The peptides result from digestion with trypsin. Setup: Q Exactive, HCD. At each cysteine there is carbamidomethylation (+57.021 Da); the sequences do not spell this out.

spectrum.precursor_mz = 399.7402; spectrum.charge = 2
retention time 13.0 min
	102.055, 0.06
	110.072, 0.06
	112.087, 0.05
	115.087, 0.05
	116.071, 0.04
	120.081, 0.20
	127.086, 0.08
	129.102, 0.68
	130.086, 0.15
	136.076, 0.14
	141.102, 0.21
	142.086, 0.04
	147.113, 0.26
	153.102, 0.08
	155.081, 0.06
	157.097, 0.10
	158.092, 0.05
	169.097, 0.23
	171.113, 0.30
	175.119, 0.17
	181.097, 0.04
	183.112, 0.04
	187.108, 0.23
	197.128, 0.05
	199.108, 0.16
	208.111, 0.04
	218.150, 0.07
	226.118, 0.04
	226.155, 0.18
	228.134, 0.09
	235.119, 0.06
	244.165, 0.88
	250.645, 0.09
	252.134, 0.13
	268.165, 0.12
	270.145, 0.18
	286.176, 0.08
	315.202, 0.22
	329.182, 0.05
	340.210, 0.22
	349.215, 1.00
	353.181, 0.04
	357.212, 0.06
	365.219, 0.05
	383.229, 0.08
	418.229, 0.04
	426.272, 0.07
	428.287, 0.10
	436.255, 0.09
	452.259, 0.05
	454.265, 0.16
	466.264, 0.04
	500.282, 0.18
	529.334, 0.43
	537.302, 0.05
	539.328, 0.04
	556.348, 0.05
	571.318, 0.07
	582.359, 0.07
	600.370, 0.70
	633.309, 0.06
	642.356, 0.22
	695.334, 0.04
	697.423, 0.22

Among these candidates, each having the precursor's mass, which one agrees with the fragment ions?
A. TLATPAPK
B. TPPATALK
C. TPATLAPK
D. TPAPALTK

TPATLAPK, listed as C. Matched b and y ion counts: 6 for A, 5 for B, 10 for C and 7 for D.

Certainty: secure, 99%
Peak identities:
- 147.113: y1
- 244.165: y2
- 315.202: y3
- 428.287: y4
- 529.334: y5
- 600.370: y6
- 697.423: y7
- 349.215: y7++
- 199.108: b2
- 270.145: b3
- 129.102: y1-H2O
- 130.086: y1-NH3
- 226.155: y2-H2O
- 582.359: y6-H2O
- 340.210: y7-H2O++
- 181.097: b2-H2O
- 252.134: b3-H2O
- 353.181: b4-H2O
- 466.264: b5-H2O
- 537.302: b6-H2O
- 171.113: a2
- 141.102: internal-PA-CO
- 169.097: internal-PA
- 268.165: internal-ATL-H2O
- 286.176: internal-ATL
- 357.212: internal-ATLA
- 383.229: internal-PATL
- 454.265: internal-PATLA